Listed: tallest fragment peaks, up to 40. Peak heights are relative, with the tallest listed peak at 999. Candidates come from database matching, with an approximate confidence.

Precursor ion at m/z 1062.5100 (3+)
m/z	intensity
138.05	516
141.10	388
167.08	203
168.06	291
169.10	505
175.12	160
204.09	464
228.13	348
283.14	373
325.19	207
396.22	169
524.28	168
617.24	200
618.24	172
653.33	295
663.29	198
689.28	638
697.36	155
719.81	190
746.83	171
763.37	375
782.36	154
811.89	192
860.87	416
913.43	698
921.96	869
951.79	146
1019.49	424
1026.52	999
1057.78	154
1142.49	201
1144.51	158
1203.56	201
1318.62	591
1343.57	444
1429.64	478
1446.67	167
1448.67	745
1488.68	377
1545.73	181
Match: APLNQEEMTQSNPSLVQGNQGQHHLNSQV
Est. probability: 90%
Runners-up: -
PTMs: none | Error: +3.9 ppm | Intensity explained: 47% | Protein match: Protein SPATA31F1 (SPATA31F1, Q6ZU69) | Species: Homo sapiens | Precursor neutral mass: 3184.508 Da | Residues whose order the peaks leave open: A1-P2, L3-N4, M8-Q10, S11-N12, P13-L15, G18-Q20, G21-H23, H24-V29
What each peak is: 141.10 a2, 169.10 b2, 228.13 y2-18, 325.19 int PLN, 396.22 b4, 524.28 b5, 653.33 b6, 697.36 y6, 782.36 b7, 913.43 y17-17^2, 921.96 y17^2, 1019.49 y9, 1142.49 b10, 1318.62 y12, 1343.57 b12, 1429.64 y13-17, 1446.67 y13, 1545.73 y14

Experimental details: The sample material stems from Homo sapiens. Recorded for this sample: material: ejaculated spermatozoa. Fragmentation mode: HCD.